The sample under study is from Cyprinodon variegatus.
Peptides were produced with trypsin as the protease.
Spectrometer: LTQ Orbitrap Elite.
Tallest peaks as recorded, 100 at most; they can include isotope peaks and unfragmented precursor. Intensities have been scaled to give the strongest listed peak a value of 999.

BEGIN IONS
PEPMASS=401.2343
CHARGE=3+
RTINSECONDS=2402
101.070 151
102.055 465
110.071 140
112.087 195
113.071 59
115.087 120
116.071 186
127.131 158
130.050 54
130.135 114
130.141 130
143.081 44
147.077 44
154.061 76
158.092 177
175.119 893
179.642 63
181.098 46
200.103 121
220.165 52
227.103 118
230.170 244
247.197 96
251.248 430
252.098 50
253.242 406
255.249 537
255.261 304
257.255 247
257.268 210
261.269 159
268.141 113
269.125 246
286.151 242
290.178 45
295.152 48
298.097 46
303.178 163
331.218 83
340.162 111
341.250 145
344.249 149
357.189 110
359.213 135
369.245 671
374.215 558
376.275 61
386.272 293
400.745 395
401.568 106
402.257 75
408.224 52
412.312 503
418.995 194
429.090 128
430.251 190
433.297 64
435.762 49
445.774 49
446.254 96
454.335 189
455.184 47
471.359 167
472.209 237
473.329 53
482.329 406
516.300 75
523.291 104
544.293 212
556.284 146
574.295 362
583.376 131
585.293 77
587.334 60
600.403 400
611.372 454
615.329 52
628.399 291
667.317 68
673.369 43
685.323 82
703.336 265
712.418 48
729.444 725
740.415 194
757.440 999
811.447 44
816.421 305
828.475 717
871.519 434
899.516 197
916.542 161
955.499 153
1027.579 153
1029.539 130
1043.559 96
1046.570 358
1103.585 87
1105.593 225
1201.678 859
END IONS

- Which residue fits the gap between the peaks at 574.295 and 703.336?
  Observed difference: 129.041. Matching residue: glutamate (E). Residue mass: 129.043.

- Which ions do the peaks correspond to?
  175.119 y1; 303.178 y2; 374.215 y3; 574.295 y5; 703.336 y6; 816.421 y7; 386.272 b1; 628.399 b3; 757.440 b4; 828.475 b5; 899.516 b6; 1027.579 b7; 158.092 y1-NH3; 286.151 y2-NH3; 357.189 y3-NH3; 556.284 y5-H2O; 685.323 y6-H2O; 482.329 b2-NH3; 611.372 b3-NH3; 740.415 b4-NH3; 811.447 b5-NH3; 471.359 a2; 600.403 a3; 729.444 a4; 871.519 a6; 1201.678 parent; 101.070 imm Q; 102.055 imm E; 112.087 imm R-NH3; 230.170 tag ion; 127.131 tag reporter; 130.135 tag reporter; 130.141 tag reporter

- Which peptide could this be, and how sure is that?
  1) (tmt)-RLEEAAQR [99%]

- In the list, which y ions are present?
  y1, y2, y3, y5, y6 and y7.

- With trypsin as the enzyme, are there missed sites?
  1 missed: after R1.

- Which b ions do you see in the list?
  b1, b3, b4, b5, b6 and b7.